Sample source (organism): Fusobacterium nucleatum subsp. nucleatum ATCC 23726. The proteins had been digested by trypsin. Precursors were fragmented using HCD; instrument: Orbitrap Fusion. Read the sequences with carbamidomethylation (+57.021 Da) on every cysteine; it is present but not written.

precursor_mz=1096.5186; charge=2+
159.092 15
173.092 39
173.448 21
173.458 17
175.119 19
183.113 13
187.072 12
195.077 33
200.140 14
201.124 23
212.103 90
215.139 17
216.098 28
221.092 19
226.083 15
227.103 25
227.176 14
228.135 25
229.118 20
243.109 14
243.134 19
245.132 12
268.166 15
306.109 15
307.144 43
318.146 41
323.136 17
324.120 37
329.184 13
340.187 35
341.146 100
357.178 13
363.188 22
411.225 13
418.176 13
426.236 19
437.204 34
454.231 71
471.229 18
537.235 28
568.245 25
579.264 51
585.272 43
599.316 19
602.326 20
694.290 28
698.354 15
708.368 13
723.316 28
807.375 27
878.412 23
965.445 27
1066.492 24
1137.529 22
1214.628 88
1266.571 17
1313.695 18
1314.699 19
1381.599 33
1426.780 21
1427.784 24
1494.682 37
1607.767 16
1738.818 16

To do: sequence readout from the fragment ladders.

The 2+ precursor at m/z 1096.5186 corresponds to a neutral mass of 2191.023 Da.

y ions, from the C-terminus, starting at water plus a proton (19.018):
y ion 363.188: +344.170 = an open gap
y ion 579.264: +216.076 = possibly D + T, or E + S
y ion 694.290: +115.026 = D
y ion 807.375: +113.085 = L/I
y ion 878.412: +71.037 = A
y ion 965.445: +87.033 = S
y ion 1066.492: +101.047 = T
y ion 1137.529: +71.037 = A
y ion 1266.571: +129.042 = E
y ion 1381.599: +115.028 = D
y ion 1494.682: +113.083 = L/I
y ion 1607.767: +113.085 = L/I
y ion 1738.818: +131.051 = M
Remainder from the last y ion to MH+: 453.21 = an open gap

From the N-terminus, the b series, with one proton (1.007) as its origin:
b2 212.103: +211.096 = possibly N + P
b3 341.146: +129.043 = E
b4 454.231: +113.085 = L/I
b5 585.272: +131.041 = M
b6 698.354: +113.082 = L/I

From these steps alone: [gap 211.096]ELMLLDEATSALD[gap 216.076][gap 344.170]. L = Leu or Ile.

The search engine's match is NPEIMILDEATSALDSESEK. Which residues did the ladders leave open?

NP accounts for the 211.096 gap (calc. 211.096).
SE accounts for the 216.076 gap (calc. 216.075).
SEK accounts for the 344.170 gap (calc. 344.170).
Total: 2191.020 Da calculated, 2191.023 Da from the precursor.

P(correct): 99%
Annotated peaks: 363.188 (y3), 579.264 (y5), 694.290 (y6), 807.375 (y7), 878.412 (y8), 965.445 (y9), 1066.492 (y10), 1137.529 (y11), 1266.571 (y12), 1381.599 (y13), 1494.682 (y14), 1607.767 (y15), 1738.818 (y16), 212.103 (b2), 341.146 (b3), 454.231 (b4), 585.272 (b5), 698.354 (b6), 195.077 (b2-NH3), 323.136 (b3-H2O), 324.120 (b3-NH3), 437.204 (b4-NH3), 568.245 (b5-NH3), 426.236 (a4), 173.092 (internal AT), 201.124 (internal LD-CO), 215.139 (internal EI-CO), 227.103 (internal PE), 227.176 (internal IL), 229.118 (internal LD), 243.134 (internal EI), 245.132 (internal IM), 340.187 (internal PEI), 471.229 (internal PEIM)